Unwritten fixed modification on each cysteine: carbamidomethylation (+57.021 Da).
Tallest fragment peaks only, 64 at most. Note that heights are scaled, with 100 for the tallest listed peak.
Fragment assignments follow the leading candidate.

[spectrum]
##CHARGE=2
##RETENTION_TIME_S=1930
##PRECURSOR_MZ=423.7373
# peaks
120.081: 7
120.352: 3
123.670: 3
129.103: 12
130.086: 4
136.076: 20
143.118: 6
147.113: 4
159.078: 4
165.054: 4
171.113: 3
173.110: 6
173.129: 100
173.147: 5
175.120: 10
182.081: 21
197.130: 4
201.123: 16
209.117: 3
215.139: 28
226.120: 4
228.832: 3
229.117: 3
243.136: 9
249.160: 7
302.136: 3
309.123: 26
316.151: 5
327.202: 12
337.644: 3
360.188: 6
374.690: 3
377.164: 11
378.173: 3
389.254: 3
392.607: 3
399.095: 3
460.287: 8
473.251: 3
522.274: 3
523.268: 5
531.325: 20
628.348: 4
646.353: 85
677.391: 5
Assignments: 173.129 a2+ | 646.353 y6+ | 215.139 internal LT | 531.325 y5+ | 201.123 b2+ | 175.120 y1+ | 460.287 y4+ | 316.151 b3+ | 197.130 internal LT-H2O | 628.348 y6-H2O+ | 229.117 internal ID | 389.254 y3+
Rank 1: SIDAALTR [98%]
Modifications: none | Precursor error: -0.7 ppm | Explained intensity: 57% | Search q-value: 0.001 | From protein: Peptide hydrolase (AO090701000860, Q2U7F5) | Observed mass: 845.460 Da

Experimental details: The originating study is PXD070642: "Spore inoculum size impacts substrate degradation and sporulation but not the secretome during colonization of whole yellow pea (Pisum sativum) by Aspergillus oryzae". Organisms in this study: Lathyrus oleraceus and Aspergillus oryzae RIB40. Conditions of this sample: material: aqueous extract of colonized pea; time: 7 days; medium: whole yellow pea (solid-state fermentation). Digestion was done with trypsin. Measurements were performed with Orbitrap Exploris 480 as the instrument.